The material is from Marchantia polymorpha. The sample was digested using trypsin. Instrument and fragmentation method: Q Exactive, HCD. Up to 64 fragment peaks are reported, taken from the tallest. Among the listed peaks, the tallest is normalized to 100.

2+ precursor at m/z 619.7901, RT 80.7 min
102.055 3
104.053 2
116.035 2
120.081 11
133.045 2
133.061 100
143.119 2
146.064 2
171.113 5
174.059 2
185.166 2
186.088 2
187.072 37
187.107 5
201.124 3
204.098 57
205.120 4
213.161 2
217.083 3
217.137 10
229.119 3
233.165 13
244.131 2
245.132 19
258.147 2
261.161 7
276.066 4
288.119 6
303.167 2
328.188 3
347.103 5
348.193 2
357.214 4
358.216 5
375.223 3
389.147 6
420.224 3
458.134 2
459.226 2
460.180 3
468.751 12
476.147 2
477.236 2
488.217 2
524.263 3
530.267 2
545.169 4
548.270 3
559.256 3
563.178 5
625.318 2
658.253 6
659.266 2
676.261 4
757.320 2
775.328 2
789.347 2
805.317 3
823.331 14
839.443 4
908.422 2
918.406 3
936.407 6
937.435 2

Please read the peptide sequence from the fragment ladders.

Precursor m/z = 619.7901, charge = 2+, neutral mass = 1237.566 Da.

y series, C-terminal end first, starting from the mass of water plus a proton (19.018):
y1 133.061: +114.043 = N
y2 204.098: +71.037 = A
y3 303.167: +99.069 = V
From the last y ion up to MH+: 935.41 = a stretch that the mass alone does not identify

b series, read from the N-terminus, starting from a proton (1.007):
b2 261.161: +260.154 = a gap that fits F + L/I (order open)
b3 348.193: +87.032 = S
b4 477.236: +129.043 = E
b5 548.270: +71.034 = A
b7 823.331: +275.061 = a gap that fits C(+57.02) + D (order open)
b8 936.407: +113.076 = L/I
What remains between the final b ion and the whole peptide (MH+, less water)? 284.16 = a gap that fits Q + R (order open)

The steps fix <260.154>SEA<275.061>LVAN, where a mass stands for residues that they leave open. Each L may be isoleucine.

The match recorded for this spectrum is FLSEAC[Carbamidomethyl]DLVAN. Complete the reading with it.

260.154 = FL (calculated 260.152)
275.061 = C[Carbamidomethyl]D (calculated 275.058)
Total: 1237.565 Da calculated, 1237.566 Da from the precursor.

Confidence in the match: almost certain
Ions assigned: 133.061: y1 | 204.098: y2 | 187.072: y2-NH3 | 823.331: b7 | 233.165: a2 | 120.081: Imm-F | 261.161: b2 | 389.147: internal-C[Carbamidomethyl]DL | 936.407: b8 | 288.119: internal-SEA | 347.103: internal-AC[Carbamidomethyl]D | 171.113: internal-VA | 276.066: internal-C[Carbamidomethyl]D | 805.317: b7-H2O | 548.270: b5 | 102.055: Imm-E | 918.406: b8-H2O | 201.124: internal-LS | 229.119: internal-DL | 328.188: internal-DLV | 217.083: internal-SE | 530.267: b5-H2O | 133.045: Imm-C(cam) | 303.167: y3 | 186.088: y2-H2O | 213.161: internal-LV | 488.217: internal-C[Carbamidomethyl]DLV | 348.193: b3 | 185.166: internal-LV-CO | 116.035: y1-NH3 | 143.119: internal-VA-CO | 908.422: a8 | 459.226: b4-H2O | 477.236: b4 | 476.147: internal-EAC[Carbamidomethyl]D